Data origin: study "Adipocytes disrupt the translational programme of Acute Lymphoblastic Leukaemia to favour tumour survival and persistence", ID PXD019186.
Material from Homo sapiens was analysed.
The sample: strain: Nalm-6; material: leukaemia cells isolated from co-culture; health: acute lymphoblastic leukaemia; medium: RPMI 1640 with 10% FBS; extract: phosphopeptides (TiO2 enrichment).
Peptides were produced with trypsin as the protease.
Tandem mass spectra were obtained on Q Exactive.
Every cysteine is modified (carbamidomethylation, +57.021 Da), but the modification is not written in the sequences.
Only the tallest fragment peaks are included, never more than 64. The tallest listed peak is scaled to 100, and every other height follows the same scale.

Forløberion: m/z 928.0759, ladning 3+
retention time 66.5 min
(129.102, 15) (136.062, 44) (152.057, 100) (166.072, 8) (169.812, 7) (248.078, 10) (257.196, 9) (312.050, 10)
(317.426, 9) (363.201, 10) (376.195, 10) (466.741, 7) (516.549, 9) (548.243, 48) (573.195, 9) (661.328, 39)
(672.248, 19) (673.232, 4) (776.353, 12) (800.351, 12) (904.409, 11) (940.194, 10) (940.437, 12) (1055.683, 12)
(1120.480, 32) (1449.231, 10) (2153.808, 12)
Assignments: 376.195 is y3 | 548.243 is y5 | 661.328 is y6 | 776.353 is y7 | 904.409 is y8 | 1120.480 is y10
Best hit: SNSSM[Oxidation]AALIAQSENNQTDQDLGDNSR (about even, 60%)
Precursor neutral mass: 2781.206 Da